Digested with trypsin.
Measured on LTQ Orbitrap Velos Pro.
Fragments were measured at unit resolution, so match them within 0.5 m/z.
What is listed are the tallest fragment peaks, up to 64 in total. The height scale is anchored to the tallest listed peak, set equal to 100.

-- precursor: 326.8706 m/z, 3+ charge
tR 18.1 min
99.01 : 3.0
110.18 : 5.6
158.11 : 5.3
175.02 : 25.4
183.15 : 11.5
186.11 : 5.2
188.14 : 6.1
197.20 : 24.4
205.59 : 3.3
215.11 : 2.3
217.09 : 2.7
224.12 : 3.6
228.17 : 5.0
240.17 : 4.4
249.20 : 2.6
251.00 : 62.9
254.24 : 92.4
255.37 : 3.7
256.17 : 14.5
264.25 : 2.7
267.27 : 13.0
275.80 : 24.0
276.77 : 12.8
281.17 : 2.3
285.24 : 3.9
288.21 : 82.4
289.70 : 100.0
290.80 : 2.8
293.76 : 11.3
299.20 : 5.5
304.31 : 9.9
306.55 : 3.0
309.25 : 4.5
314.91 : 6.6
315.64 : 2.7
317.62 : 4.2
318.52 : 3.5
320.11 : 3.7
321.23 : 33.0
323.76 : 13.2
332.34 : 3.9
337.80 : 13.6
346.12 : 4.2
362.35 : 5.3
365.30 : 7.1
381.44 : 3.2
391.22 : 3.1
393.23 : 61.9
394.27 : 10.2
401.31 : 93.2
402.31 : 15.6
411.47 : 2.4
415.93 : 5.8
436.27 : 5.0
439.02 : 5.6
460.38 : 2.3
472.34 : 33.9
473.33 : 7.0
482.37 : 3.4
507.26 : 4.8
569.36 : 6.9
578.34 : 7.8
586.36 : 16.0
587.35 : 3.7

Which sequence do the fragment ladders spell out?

Neutral mass 977.590 Da (precursor m/z 326.8706, 3+).

y series, read from the C-terminus, starting from water plus a proton (19.018):
y1 175.02: +156.00 = R
y2 288.21: +113.19 = L/I
y3 401.31: +113.10 = L/I
y4 472.34: +71.03 = A
y5 586.36: +114.02 = N
Gap from the last y ion to MH+: 392.24 = unidentified residues

b fragments, read from the N-terminus, starting with one proton (1.007):
b2 256.17: +255.16 = a mass that would fit R + V
b3 393.23: +137.06 = H
b4 507.26: +114.03 = N
b5 578.34: +71.08 = A
From the final b ion to the full peptide (MH+, water subtracted): 382.25 = unidentified residues

What the steps support is (255.16 Da)HNALLR; they leave the rest open. Read L as L or I.

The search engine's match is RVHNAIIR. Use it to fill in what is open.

255.16 Da is RV, whose residues add up to 255.170.
Whole peptide: calculated 977.588 Da, measured 977.590.

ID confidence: 0.99
Identified fragments: 175.02 (y1), 197.20 (b3++), 254.24 (b4++), 256.17 (b2), 288.21 (y2), 289.70 (b5++), 293.76 (y5++), 321.23 (prec-H2O+++), 393.23 (b3), 394.27 (b3 13C), 401.31 (y3), 402.31 (y3 13C), 472.34 (y4), 473.33 (y4 13C), 507.26 (b4), 578.34 (b5), 586.36 (y5), 587.35 (y5 13C)